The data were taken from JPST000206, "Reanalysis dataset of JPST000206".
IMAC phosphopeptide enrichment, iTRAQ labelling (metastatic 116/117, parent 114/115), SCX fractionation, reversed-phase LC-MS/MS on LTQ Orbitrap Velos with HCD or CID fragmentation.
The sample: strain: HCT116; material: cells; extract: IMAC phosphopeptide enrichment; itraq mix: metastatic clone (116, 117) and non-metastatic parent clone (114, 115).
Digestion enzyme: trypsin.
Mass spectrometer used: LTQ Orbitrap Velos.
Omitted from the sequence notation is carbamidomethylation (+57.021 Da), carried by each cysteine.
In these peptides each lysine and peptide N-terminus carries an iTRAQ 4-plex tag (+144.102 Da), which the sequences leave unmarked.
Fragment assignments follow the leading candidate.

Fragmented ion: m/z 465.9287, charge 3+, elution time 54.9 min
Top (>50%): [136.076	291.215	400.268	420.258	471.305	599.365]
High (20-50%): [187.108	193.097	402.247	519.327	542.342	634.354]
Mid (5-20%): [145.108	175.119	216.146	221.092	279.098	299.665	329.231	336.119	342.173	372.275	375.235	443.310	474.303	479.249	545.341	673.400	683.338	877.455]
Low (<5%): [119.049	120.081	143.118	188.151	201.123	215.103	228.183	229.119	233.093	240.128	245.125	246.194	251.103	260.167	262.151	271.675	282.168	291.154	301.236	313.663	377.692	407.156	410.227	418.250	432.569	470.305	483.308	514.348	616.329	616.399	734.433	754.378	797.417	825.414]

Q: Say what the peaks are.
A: y1 +K (291.215), y2 +E (420.258), y3 +V (519.327), y3(2+) (260.167), y4 +D (634.354), y5 +Y (797.417), b1 +A (216.146), b2 +L (329.231), b3 +A (400.268), b4 +A (471.305), b5 +A (542.342), b6 +G (599.365), b8 +YD (877.455), y2-H2O (402.247), a1 (188.151), a2 (301.236), a3 (372.275), a4 (443.310), a5 (514.348), internal DV-CO (187.108), internal GY-CO (193.097), internal VE-CO (201.123), internal DV (215.103), internal GY (221.092), internal VE (229.119), internal YD-CO (251.103), internal YD (279.098), internal GYD (336.119), internal AGYD (407.156), imm Y (136.076), tag ion (145.108)

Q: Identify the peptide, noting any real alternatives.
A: ALAAAGYDVEK - 99%

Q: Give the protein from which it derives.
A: Histone H1.4 (H1-4, P10412), residues 65 to 75; number of other genes with the same peptide: 4.

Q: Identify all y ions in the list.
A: y1, y2, y3, y4 and y5.

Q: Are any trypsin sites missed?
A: Missed sites: 0.

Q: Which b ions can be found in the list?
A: b1, b2, b3, b4, b5, b6 and b8.